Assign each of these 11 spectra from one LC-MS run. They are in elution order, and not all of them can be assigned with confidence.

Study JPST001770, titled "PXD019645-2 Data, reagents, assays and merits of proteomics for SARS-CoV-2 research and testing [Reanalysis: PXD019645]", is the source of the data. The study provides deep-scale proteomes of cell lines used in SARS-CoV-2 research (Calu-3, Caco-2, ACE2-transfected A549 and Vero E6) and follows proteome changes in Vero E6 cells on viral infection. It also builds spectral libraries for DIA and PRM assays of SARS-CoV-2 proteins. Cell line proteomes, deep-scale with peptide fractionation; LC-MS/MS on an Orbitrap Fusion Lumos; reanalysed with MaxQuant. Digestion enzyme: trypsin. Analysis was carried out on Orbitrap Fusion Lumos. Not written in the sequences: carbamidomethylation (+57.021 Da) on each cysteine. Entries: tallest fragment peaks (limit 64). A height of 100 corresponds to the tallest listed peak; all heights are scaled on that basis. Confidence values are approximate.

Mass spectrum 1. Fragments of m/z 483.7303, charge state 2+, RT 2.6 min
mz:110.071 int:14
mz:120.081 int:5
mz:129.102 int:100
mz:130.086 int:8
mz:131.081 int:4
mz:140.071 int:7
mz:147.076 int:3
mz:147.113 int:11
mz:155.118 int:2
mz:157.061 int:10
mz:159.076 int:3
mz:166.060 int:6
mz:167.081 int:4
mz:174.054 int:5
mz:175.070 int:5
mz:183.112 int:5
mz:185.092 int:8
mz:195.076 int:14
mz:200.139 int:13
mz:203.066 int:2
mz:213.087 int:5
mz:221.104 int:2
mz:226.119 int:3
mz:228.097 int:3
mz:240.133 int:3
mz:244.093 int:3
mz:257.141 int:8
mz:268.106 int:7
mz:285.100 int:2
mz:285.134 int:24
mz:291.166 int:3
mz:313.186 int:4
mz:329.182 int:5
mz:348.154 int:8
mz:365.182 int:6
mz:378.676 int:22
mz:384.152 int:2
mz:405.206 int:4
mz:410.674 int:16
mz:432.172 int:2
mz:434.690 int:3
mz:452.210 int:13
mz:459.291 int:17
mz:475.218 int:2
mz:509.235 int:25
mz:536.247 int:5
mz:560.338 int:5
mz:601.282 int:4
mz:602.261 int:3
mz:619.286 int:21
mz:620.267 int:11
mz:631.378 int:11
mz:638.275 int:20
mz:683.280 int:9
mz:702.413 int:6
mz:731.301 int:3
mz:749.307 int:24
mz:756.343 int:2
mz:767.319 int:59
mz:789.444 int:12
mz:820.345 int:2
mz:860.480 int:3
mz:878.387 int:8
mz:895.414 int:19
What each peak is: nothing assigned
Candidate sequences: no peptide assigned
Measured neutral mass: 965.446 Da

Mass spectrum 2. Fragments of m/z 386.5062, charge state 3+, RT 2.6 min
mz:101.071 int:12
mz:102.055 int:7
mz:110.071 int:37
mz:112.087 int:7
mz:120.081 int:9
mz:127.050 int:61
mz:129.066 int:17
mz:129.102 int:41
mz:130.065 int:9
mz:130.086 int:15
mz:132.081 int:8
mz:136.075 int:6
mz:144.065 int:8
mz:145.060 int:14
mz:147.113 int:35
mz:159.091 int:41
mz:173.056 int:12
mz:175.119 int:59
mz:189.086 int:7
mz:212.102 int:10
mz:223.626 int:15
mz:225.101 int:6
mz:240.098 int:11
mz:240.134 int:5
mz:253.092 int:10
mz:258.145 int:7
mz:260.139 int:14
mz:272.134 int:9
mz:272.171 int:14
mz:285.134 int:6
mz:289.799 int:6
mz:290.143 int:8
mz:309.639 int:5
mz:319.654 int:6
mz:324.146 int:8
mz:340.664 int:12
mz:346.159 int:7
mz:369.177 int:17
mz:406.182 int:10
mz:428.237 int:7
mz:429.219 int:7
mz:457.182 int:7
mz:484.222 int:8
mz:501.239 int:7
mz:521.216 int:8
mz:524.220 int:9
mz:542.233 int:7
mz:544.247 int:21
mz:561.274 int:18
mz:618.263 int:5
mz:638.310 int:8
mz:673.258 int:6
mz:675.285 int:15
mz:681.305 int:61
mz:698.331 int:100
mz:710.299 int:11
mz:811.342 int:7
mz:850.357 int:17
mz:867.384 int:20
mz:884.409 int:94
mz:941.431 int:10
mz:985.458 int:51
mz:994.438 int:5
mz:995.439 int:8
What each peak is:
- immonium H, 110.071
- immonium R-NH3, 112.087
- a2, 145.060
- immonium W, 159.091
- b2, 173.056
- y1, 175.119
- y3^2, 223.626
- internal HD, 253.092
- y2-H2O, 272.134
- y2, 290.143
- internal WH, 324.146
- y5-H2O^2, 340.664
- y3-H2O, 428.237
- y3-NH3, 429.219
- y7-H2O^2, 484.222
- internal HDRD, 524.220
- y8-NH3^2, 542.233
- y4-NH3, 544.247
- y4, 561.274
- y5-NH3, 681.305
- y5, 698.331
- b7-H2O, 850.357
- y6-NH3, 867.384
- y6, 884.409
- y7, 985.458
Candidate sequences:
1) GDTWHDRDR (95%)
Formula: C47H68N18O17
Calculated mass: 1156.5010 Da
Bonds covered: 7 of 8
Measured neutral mass: 1156.497 Da

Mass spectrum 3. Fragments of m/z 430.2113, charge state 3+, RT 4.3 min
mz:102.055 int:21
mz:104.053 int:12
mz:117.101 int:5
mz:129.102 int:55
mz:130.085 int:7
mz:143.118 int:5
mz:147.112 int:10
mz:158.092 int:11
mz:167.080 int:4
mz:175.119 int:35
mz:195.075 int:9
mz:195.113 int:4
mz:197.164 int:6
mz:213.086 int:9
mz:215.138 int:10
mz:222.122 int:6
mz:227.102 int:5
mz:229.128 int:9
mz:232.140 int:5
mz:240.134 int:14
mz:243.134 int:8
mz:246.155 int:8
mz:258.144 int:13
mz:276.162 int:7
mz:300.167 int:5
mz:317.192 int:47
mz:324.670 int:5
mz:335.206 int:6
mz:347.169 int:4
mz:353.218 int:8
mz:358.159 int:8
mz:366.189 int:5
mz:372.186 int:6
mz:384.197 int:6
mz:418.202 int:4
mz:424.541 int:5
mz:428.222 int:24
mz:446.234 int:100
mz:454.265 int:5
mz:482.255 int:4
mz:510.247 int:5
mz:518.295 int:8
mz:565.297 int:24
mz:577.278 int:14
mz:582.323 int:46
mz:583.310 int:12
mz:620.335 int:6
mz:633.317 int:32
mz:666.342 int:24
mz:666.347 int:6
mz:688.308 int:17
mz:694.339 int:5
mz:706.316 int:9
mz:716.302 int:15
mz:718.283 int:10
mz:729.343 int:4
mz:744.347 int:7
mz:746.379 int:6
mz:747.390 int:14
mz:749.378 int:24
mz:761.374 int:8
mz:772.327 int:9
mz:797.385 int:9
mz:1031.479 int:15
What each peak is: nothing assigned
Candidate sequences: none found
Measured neutral mass: 1287.612 Da

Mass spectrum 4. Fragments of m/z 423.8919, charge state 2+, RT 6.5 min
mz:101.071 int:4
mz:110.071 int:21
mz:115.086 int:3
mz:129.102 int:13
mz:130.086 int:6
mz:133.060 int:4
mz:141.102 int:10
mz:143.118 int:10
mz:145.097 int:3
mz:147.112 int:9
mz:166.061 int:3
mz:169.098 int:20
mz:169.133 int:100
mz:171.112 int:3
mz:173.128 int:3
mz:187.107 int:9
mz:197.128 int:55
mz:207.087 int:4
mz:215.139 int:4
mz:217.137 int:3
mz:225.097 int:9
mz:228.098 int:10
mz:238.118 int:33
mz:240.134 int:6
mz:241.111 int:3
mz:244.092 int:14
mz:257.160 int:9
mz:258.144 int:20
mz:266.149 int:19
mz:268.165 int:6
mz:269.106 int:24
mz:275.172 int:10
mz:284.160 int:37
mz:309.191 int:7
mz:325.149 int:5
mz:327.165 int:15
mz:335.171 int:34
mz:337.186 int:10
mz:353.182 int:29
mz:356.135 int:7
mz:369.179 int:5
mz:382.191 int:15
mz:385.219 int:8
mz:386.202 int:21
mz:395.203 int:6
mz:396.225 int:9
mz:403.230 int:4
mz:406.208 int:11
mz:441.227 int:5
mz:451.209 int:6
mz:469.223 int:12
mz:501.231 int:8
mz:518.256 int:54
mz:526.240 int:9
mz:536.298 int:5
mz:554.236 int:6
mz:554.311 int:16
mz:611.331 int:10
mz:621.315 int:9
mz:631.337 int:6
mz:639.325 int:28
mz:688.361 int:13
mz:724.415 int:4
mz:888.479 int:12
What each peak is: nothing assigned
Candidate sequences: unidentified
Measured neutral mass: 845.769 Da

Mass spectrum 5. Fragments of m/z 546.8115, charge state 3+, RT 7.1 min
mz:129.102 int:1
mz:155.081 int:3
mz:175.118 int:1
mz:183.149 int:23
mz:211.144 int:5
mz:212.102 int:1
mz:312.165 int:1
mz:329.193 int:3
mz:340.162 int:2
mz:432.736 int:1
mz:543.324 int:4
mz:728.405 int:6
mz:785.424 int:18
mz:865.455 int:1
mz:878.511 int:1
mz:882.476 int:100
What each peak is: nothing assigned
Candidate sequences: no peptide assigned
Measured neutral mass: 1637.413 Da

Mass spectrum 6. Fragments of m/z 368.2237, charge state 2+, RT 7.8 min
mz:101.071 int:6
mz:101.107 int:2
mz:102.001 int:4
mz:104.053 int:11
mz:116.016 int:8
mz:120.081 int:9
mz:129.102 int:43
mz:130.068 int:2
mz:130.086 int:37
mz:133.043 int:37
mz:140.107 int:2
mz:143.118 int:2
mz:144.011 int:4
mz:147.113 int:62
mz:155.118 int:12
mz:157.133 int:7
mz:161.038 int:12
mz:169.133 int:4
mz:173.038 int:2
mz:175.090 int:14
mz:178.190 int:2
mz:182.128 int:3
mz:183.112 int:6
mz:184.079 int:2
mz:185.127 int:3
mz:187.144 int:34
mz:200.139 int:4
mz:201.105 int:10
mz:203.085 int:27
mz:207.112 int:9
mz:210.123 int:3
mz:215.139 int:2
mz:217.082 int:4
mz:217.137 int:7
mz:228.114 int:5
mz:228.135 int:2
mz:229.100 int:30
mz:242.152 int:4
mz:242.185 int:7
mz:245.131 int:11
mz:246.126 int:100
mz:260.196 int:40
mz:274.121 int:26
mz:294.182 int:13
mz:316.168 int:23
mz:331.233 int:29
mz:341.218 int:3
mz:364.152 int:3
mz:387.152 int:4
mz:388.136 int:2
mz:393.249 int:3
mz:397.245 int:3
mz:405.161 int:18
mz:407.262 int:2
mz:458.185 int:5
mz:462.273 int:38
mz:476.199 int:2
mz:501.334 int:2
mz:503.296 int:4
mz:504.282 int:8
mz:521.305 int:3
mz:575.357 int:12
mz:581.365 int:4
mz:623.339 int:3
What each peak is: nothing assigned
Candidate sequences: unassigned
Measured neutral mass: 734.433 Da

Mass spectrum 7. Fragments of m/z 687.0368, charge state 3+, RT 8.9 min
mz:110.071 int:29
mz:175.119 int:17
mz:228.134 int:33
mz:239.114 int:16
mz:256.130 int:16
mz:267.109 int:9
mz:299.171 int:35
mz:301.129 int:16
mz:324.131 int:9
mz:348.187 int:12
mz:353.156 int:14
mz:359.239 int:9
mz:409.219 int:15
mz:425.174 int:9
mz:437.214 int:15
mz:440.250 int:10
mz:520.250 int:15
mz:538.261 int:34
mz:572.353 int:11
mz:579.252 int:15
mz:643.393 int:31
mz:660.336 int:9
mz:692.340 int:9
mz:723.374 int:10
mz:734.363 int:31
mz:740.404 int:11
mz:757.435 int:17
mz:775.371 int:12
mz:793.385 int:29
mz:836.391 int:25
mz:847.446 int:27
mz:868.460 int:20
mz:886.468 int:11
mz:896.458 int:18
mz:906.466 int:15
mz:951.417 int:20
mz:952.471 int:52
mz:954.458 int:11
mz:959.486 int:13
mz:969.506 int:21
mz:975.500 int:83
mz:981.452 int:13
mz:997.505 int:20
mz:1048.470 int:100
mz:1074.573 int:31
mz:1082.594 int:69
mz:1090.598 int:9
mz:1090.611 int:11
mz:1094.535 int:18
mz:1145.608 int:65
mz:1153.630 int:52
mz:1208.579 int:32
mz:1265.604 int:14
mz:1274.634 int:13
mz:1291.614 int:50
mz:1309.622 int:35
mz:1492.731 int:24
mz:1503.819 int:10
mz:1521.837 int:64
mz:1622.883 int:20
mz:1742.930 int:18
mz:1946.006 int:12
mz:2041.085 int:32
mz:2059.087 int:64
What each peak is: nothing assigned
Candidate sequences: no peptide assigned
Measured neutral mass: 2058.089 Da

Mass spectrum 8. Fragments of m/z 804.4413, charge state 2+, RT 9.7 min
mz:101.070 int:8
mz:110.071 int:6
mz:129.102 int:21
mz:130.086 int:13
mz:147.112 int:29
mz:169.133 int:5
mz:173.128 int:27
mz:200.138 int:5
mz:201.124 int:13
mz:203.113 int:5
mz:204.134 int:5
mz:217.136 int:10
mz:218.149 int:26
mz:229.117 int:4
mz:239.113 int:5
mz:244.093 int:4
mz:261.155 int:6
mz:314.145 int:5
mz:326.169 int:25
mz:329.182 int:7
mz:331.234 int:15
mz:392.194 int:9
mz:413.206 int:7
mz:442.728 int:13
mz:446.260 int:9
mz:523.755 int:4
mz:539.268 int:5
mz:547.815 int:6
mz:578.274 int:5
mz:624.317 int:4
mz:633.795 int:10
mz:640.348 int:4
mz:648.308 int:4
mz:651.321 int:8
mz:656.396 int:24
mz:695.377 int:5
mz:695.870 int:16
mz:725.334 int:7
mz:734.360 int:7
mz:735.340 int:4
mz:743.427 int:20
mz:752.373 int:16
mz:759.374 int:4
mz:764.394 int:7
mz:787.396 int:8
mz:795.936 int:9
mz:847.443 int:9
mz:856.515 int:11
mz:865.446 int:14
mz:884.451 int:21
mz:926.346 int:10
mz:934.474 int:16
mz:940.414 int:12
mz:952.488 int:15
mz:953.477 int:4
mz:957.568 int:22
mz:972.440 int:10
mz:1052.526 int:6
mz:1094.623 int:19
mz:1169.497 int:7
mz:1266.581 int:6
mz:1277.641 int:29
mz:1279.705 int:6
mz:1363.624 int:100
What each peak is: nothing assigned
Candidate sequences: no peptide assigned
Measured neutral mass: 1606.868 Da

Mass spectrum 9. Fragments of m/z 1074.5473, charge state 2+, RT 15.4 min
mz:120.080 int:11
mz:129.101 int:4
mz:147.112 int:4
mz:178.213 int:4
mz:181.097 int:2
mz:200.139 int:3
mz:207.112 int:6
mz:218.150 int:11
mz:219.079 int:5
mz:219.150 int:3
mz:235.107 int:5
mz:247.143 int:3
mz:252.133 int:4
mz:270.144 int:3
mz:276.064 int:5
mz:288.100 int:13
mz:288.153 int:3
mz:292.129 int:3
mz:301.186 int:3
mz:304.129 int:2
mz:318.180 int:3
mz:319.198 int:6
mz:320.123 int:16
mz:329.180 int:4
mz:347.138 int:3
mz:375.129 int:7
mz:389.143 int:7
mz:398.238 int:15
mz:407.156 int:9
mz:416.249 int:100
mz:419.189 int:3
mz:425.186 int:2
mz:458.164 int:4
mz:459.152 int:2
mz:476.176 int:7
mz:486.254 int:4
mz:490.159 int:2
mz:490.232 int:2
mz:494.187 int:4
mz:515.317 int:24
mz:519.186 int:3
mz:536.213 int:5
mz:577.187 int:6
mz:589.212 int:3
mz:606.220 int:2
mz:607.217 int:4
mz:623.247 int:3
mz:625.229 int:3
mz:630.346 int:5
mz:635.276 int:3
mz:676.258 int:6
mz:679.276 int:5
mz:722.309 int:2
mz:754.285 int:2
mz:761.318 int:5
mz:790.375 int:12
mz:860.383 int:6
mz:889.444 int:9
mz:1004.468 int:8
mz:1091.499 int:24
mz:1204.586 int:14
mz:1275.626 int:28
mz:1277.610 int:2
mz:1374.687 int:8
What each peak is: nothing assigned
Candidate sequences: unidentified
Measured neutral mass: 2147.080 Da

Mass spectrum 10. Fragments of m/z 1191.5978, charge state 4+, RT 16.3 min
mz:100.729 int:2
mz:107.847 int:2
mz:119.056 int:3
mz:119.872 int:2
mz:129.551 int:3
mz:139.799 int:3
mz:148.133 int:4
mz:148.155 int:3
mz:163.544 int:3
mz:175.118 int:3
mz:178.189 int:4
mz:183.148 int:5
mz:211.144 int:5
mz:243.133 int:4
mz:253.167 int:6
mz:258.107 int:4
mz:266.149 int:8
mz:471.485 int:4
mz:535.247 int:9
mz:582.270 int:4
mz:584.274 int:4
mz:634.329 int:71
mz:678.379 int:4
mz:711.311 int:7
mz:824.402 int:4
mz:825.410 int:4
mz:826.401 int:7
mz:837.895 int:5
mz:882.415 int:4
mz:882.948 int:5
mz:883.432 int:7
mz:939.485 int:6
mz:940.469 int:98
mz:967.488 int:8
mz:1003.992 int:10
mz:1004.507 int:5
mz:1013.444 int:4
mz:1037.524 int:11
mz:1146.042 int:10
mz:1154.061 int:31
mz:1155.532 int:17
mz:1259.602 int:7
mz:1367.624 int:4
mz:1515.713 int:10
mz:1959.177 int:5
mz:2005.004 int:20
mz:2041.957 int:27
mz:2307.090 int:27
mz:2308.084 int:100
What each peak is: nothing assigned
Candidate sequences: no confident match
Measured neutral mass: 4762.362 Da

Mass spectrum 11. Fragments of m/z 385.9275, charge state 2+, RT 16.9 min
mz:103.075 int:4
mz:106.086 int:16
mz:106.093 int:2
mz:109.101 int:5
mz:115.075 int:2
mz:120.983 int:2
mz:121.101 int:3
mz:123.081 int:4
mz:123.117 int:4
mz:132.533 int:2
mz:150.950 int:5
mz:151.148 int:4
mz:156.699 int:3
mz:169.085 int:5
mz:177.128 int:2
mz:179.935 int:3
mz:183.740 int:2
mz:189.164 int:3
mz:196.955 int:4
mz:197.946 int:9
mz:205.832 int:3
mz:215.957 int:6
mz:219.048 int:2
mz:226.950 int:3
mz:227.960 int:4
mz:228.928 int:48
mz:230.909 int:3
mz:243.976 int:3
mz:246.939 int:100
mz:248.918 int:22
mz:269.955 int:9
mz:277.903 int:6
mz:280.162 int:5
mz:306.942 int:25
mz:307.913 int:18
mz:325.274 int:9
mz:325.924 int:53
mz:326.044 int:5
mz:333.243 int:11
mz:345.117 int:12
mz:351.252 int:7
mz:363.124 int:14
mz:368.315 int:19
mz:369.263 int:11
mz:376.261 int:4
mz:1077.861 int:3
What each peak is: nothing assigned
Candidate sequences: not identified
Measured neutral mass: 769.840 Da